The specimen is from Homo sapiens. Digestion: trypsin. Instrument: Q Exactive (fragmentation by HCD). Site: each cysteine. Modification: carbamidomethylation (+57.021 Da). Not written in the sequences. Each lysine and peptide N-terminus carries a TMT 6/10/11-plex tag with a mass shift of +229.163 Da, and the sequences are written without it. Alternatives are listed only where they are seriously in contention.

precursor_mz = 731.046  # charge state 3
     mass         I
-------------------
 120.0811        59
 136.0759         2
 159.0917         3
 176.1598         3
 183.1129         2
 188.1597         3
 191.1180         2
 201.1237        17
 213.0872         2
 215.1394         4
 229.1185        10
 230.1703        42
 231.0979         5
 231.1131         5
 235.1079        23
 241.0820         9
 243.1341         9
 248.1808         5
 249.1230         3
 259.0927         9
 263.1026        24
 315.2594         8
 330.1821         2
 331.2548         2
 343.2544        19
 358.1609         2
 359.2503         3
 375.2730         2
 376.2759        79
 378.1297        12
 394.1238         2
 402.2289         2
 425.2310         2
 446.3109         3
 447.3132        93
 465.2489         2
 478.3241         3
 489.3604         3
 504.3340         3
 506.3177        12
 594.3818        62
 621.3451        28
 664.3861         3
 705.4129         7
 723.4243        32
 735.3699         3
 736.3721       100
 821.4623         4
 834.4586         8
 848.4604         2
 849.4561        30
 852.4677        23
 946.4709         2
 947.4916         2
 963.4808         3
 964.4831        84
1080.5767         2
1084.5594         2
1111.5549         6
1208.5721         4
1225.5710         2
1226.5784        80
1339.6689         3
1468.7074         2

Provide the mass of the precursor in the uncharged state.
2190.116 Da, which is the difference m/z − 1.00728 multiplied by 3.

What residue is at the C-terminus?
Lysine [K].

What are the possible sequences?
1. LYDDIDFDIEEFAK, 99%

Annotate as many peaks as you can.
[(120.0811, "Imm-F"), (136.0759, "Imm-Y"), (201.1237, "internal DI-CO"), (215.1394, "internal IE-CO"), (229.1185, "internal DI"), (230.1703, "cleaved tag"), (231.0979, "internal EE-CO"), (235.1079, "internal DF-CO"), (241.0820, "internal EE-H2O"), (243.1341, "internal IE"), (259.0927, "internal EE"), (263.1026, "internal DF"), (315.2594, "a1"), (343.2544, "b1"), (358.1609, "internal DIE"), (359.2503, "y1-NH3"), (376.2759, "y1"), (378.1297, "internal DFD"), (394.1238, "internal YDD"), (447.3132, "y2"), (478.3241, "a2"), (506.3177, "b2"), (594.3818, "y3"), (621.3451, "b3"), (705.4129, "y4-H2O"), (723.4243, "y4"), (736.3721, "b4"), (821.4623, "a5"), (834.4586, "y5-H2O"), (849.4561, "b5"), (852.4677, "y5"), (946.4709, "b6-H2O"), (964.4831, "b6"), (1080.5767, "y7"), (1111.5549, "b7"), (1208.5721, "b8-H2O"), (1226.5784, "b8"), (1339.6689, "b9"), (1468.7074, "b10")]

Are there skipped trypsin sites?
Count: 0.

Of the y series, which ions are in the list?
y1, y2, y3, y4, y5 and y7.